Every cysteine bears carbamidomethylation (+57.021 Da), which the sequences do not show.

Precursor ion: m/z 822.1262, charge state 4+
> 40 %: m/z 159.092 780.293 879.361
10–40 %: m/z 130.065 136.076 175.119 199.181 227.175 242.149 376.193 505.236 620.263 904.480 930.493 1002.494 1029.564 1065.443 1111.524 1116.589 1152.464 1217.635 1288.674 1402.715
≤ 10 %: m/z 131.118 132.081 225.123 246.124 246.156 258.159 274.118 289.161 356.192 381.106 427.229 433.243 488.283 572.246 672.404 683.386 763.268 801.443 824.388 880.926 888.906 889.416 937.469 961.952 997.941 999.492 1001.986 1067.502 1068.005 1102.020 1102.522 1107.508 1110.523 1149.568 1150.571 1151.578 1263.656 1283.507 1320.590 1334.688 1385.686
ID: IIYGVHDEAKDKDFELEMSWVCDESNR
Confidence: 99%
Theoretical neutral mass: 3284.4754 Da
Bonds covered: 14 of 26
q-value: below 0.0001
Protein: Proteasome subunit alpha type (KK1_002242, A0A151SML4)
Location: 196-222
Species: Cajanus cajan
Neutral mass: 3284.476 Da
Ions assigned: imm Y (136.076), imm W (159.092), y1 (175.119), a2 (199.181), b2 (227.175), int SW-CO (246.124), int SW (274.118), y2 (289.161), y3 (376.193), int IYGV (433.243), y4 (505.236), y5 (620.263), b6 (683.386), y6-NH3 (763.268), y6 (780.293), y7 (879.361), b15 2+ (880.926), b22 3+ (889.416), b16 2+ (937.469), b17 2+ (1001.986), b17 2+ 13C (1002.494), y8 (1065.443), b18 2+ (1067.502), b18 2+ 13C (1068.005), b19-H2O 2+ (1102.020), b19-NH3 2+ (1102.522), y9 (1152.464), y10 (1283.507)

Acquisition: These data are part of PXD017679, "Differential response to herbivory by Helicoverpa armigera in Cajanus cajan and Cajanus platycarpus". Sample source (organism): Cajanus cajan. Conditions of this sample: material: leaf. The protease here was trypsin. Mass spectrometer used: Q Exactive HF.